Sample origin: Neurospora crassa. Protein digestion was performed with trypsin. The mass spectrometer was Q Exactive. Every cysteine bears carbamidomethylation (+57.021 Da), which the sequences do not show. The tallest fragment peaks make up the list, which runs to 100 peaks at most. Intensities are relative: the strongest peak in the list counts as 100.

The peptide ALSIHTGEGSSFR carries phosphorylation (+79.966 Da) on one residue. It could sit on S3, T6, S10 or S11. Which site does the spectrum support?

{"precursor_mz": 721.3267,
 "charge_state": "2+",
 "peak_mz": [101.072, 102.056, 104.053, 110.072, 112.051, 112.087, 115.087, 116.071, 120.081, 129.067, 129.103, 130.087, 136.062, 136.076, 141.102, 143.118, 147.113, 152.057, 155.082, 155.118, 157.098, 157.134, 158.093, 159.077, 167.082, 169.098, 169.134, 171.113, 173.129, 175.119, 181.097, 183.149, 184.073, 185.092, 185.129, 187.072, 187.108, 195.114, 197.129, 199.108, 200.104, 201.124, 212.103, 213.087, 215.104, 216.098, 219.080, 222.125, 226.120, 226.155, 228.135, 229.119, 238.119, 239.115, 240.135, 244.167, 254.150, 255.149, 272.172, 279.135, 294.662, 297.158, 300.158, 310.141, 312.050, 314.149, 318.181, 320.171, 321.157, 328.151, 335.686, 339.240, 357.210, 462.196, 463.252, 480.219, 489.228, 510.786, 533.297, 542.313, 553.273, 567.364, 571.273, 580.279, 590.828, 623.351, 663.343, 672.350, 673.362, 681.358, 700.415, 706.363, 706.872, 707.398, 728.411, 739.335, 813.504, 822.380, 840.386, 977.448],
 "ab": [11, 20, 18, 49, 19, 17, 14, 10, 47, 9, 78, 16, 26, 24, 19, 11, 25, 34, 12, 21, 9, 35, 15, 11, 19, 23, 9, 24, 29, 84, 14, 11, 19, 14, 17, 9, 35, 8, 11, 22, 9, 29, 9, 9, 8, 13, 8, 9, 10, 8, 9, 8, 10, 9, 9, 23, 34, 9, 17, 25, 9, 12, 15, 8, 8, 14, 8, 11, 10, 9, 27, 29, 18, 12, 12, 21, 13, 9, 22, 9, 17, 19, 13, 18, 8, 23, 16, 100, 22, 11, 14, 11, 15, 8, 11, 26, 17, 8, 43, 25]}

The site that agrees with y9^2 at 489.228, y8 at 840.386 and y9 at 977.448 is S3 and not T6. What is seen for y7 at 739.335, y8 at 840.386 and y9 at 977.448 fits S3 and does not fit S10. The assignment to S3 agrees with y7 at 739.335, y8 at 840.386 and y9 at 977.448, while the assignment to S11 does not. site: S3 | peptide: ALS(ph)IHTGEGSSFR.

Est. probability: 0.99
Peak labels: y1 (175.119); y5 (553.273); y7 (739.335); y8 (840.386); y9 (977.448); y9^2 (489.228); b2 (185.129); y1-17 (158.093); y8-18 (822.380); y9-18^2 (480.219); y11-98^2 (580.279); b3-98 (254.150); a2 (157.134); immonium E (102.056); immonium H (110.072); immonium R-17 (112.087); immonium F (120.081)